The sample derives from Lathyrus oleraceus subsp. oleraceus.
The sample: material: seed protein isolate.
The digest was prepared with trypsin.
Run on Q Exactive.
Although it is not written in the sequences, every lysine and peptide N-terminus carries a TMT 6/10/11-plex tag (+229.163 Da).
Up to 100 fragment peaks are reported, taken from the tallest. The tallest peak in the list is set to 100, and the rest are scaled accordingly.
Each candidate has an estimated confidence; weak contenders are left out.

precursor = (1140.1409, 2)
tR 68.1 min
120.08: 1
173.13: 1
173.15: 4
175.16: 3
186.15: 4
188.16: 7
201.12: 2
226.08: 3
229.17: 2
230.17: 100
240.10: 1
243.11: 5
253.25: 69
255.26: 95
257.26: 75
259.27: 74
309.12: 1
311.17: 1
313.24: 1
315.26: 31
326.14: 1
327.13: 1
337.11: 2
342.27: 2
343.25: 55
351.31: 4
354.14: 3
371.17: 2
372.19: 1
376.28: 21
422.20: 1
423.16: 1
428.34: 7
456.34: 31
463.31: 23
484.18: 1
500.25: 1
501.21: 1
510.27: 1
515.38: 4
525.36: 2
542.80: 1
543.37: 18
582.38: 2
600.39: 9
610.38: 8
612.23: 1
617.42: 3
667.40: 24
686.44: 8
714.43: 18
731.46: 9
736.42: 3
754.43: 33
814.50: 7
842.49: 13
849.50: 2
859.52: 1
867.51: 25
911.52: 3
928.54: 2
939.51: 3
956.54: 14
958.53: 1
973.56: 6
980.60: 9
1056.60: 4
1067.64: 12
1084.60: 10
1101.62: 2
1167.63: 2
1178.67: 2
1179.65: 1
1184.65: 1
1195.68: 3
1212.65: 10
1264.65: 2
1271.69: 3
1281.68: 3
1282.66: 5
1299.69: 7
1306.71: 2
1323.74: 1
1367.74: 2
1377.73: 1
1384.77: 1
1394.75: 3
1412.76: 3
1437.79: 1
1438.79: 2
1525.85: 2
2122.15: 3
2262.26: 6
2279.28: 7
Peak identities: y1 +K 376.28 | y2 +S 463.31 | y3 +F 610.38 | y4 +G 667.40 | y5 +S 754.43 | y6 +L 867.51 | y7 +I 980.60 | y8 +S 1067.64 | y9 +Q 1195.68 | y10 +Q 1323.74 | y11 +N 1437.79 | b1 +L 343.25 | b2 +L 456.34 | b3 +S 543.37 | b4 +G 600.39 | b5 +N 714.43 | b6 +Q 842.49 | b7 +N 956.54 | b8 +Q 1084.60 | b9 +Q 1212.65 | b10 +S 1299.69 | b11 +I 1412.76 | b12 +L 1525.85 | y5-H2O 736.42 | y6-H2O 849.50 | y9-NH3 1178.67 | y10-NH3 1306.71 | b3-H2O 525.36 | b4-H2O 582.38 | b7-NH3 939.51 | b10-H2O 1281.68 | b10-NH3 1282.66 | b11-H2O 1394.75 | a1 315.26 | a2 428.34 | a3 515.38 | a5 686.44 | a6 814.50 | a7 928.54 | a8 1056.60 | a9 1184.65 | a10 1271.69 | a11 1384.77 | prec 2279.28 | internal LS-CO 173.13 | internal LS 201.12 | internal NQ 243.11 | internal QNQ 371.17 | internal LSGN 372.19 | immonium F 120.08 | intact tag 230.17 | y11 M+1 1438.79
Top candidate: LLSGNQNQQSILSGFSK
Confidence in the match: confident
Other possibilities: none in contention
Molecular formula: C94[13C]8H169N25[15N]2O31; Matched intensity: 59%; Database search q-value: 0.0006; Precursor neutral mass: 2278.267 Da; Cleavage: one end was not made by the enzyme; Order taken from the database: none